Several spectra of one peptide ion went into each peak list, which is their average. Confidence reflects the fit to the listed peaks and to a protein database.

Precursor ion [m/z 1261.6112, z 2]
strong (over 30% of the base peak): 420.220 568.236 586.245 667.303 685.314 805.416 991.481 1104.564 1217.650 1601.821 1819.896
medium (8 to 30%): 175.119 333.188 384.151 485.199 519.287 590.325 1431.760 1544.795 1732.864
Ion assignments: y20 (1819.896) | y9 (805.416) | y11 (991.481) | y18 (1601.821) | y13 (1217.650) | y4 (420.220) | y12 (1104.564) | b7-H2O (586.245) | b8-H2O (685.314) | y19 (1732.864) | b6-H2O (485.199) | b5-H2O (384.151) | y6 (590.325) | y17 (1544.795) | y3 (333.188) | y5 (519.287) | y1 (175.119)
Sequences that fit: {"N[Deamidated]GGTATTVSMGNGGVLLADSGAAVSGTR": "very likely"}
Modifications: deamidation on N1
Calculated mass: 2521.2078 Da
Share of listed intensity explained: 88%
Backbone bonds with an ion: 13 of 27
Species: Escherichia coli
Residues the ladder does not order: N1-V8, N12-V15, A18-D19, S20-A22, G26-T27

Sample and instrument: Material from Escherichia coli was analysed. These are HCD spectra.